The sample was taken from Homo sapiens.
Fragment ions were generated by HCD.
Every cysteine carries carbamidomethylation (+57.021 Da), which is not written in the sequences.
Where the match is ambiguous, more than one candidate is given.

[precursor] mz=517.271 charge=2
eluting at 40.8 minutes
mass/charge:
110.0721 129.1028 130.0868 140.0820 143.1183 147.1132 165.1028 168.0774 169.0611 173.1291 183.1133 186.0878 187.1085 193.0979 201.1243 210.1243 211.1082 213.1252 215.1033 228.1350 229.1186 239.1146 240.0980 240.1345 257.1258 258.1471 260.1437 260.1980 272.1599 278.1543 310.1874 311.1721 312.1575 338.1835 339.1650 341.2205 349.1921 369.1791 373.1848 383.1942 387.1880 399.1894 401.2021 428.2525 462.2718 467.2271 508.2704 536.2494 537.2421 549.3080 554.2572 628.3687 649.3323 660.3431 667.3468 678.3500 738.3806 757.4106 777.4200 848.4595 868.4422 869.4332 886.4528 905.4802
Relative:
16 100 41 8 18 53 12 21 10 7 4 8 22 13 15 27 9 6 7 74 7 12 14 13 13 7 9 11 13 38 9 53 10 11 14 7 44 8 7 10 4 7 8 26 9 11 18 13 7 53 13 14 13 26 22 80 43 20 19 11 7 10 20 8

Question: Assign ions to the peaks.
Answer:
y1 +K 147.1132
y2 +M 278.1543
y3 +A 349.1921
y4 +I 462.2718
y5 +S 549.3080
y6 +E 678.3500
y7 +V 777.4200
y8 +A 848.4595
y9 +G 905.4802
b2 +QG 186.0878
b3 +A 257.1258
y1-H2O 129.1028
y1-NH3 130.0868
y2-H2O 260.1437
y6-H2O 660.3431
b2-H2O 168.0774
b2-NH3 169.0611
b3-H2O 239.1146
b3-NH3 240.0980
b4-H2O 338.1835
b4-NH3 339.1650
b5-H2O 467.2271
b6-H2O 554.2572
b7-H2O 667.3468
b8-H2O 738.3806
precursor-H2O^2+ 508.2704
int. SI-CO 173.1291
int. SI-H2O 183.1133
int. SI 201.1243
int. VE-H2O 211.1082
int. GAV 228.1350
int. VE 229.1186
int. SIA 272.1599
int. AVES 387.1880
int. ESIA 401.2021

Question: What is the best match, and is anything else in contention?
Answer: QGAVESIAMK
Certainty: 99%

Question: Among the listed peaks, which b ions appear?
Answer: b2 and b3.